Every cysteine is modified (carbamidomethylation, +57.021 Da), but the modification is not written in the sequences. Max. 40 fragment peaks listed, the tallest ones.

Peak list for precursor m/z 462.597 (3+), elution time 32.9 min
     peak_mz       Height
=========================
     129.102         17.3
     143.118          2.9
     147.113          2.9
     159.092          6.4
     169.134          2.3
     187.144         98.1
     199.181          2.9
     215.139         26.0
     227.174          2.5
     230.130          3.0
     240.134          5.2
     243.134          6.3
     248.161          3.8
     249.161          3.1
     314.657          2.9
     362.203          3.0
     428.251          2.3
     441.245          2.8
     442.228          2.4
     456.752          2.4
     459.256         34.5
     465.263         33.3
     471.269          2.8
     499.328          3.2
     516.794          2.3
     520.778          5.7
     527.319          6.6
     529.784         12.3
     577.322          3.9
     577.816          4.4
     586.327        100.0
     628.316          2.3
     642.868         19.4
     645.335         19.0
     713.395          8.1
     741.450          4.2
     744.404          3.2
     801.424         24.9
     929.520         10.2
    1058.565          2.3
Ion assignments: 147.113 = y1 +K | 248.161 = y2 +T | 362.203 = y3 +N | 459.256 = y4 +P | 230.130 = y4^2 | 645.335 = y5 +W | 744.404 = y6 +V | 801.424 = y7 +G | 929.520 = y8 +K | 465.263 = y8^2 | 1058.565 = y9 +E | 529.784 = y9^2 | 586.327 = y10^2 +L | 642.868 = y11^2 +L | 215.139 = b2 +TL | 741.450 = b7 | 129.102 = y1-H2O | 441.245 = y4-H2O | 442.228 = y4-NH3 | 314.657 = y5-NH3^2 | 456.752 = y8-NH3^2 | 520.778 = y9-H2O^2 | 577.322 = y10-H2O^2 | 577.816 = y10-NH3^2 | 187.144 = a2 | 199.181 = internal LL-CO | 227.174 = internal LL | 243.134 = internal LE | 428.251 = internal LEKG | 471.269 = internal KGVW | 159.092 = imm(W)
Call: TLLEKGVWPNTK
Confidence in the match: confident, 99%
PTMs: none; Formula: C64H104N16O18; Theoretical neutral mass: 1384.7715 Da; Share of listed intensity explained: 93%; Observed mass: 1384.769 Da

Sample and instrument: Sample details: run type: standard. Fragmentation was done with HCD. These are synthetic peptides, not a digest.